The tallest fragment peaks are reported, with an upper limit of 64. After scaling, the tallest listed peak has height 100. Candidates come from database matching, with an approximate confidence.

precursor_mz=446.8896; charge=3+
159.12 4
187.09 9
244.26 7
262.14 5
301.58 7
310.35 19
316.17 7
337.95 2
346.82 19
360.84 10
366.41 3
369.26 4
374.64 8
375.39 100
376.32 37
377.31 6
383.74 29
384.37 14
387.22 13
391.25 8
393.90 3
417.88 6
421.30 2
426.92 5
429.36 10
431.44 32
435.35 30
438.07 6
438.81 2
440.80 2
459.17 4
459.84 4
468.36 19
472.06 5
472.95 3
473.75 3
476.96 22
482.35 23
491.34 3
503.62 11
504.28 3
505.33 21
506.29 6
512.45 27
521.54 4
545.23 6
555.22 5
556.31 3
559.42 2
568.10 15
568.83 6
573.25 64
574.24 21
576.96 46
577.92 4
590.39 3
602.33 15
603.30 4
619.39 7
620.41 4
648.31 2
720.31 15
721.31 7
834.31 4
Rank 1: (tmt)-SSVSEDLGC(cam)R
Match confidence: very likely, 85%
Other possibilities: n/a
Modifications: a TMT 6/10/11-plex tag on the N-terminus and carbamidomethylation on C9; Elemental formula: C50[13C]4H92N15[15N]O21S; Mass error: +1.6 ppm; Explained intensity: 19%; Cleavages seen: 3 of 9; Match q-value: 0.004; Source protein: GTPase-activating Rap/Ran-GAP domain-like protein 3 (GARNL3, Q5VVW2); Species: Homo sapiens; Measured neutral mass: 1337.647 Da
Annotated peaks: y6^2+ at 375.39 | y8^2+ at 468.36 | y4 at 505.33 | y4 isotope at 506.29 | b4 at 590.39 | b6 at 834.31

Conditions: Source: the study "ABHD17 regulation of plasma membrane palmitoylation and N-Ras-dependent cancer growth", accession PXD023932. Sample origin: Homo sapiens. Experimental condition: strain: OCI-AML3; material: cells. Proteins were proteolysed with trypsin. Note that fragmentation was by CID. Fragment masses are of low resolution, good to about 0.5 m/z.